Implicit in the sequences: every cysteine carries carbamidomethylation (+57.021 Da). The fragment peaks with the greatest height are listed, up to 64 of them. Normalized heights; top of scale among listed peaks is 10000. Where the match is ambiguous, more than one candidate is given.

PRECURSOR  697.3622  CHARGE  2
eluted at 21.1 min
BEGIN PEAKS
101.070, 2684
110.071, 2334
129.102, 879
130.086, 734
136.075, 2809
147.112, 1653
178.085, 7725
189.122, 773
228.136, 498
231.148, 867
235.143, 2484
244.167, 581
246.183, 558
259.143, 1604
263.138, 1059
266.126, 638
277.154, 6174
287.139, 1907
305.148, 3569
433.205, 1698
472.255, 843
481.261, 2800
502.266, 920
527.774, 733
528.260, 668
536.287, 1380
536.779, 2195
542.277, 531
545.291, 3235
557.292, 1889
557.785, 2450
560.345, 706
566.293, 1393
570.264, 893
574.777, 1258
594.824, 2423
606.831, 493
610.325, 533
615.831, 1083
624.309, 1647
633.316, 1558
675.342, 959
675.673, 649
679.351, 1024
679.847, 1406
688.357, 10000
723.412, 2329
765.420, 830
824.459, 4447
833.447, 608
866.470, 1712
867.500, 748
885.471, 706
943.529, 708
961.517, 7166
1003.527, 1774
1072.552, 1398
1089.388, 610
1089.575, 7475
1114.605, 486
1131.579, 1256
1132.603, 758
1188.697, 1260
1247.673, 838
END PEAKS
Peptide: [Acetyl]-YVQHTYRTGVK [0.99]
Calculated monoisotopic mass: 1392.7150 Da
Precursor mass error: -3.7 ppm
Explained intensity: 70%
Protein match: Rho GDP-dissociation inhibitor 2 (ARHGDIB, P52566)
Identified fragments: {"101.070": "imm(Q)", "110.071": "imm(H)", "129.102": "y_1-H2O", "130.086": "y_1-NH3", "136.075": "imm(Y)", "147.112": "y_1", "178.085": "a_1", "246.183": "y_2", "266.126": "int QH", "277.154": "a_2", "287.139": "b_2-H2O", "305.148": "b_2", "433.205": "b_3", "472.255": "y_8-H2O++", "481.261": "y_8++", "536.287": "y_9-H2O++", "536.779": "y_9-NH3++", "545.291": "y_9++", "560.345": "y_5", "570.264": "b_4", "574.777": "b_9++", "594.824": "y_10++", "624.309": "b_10++", "688.357": "parent-H2O++", "723.412": "y_6", "824.459": "y_7", "961.517": "y_8", "1072.552": "y_9-NH3", "1089.575": "y_9"}

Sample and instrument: Sample: Homo sapiens. The proteins were cleaved with trypsin. For these spectra the fragmentation method was HCD.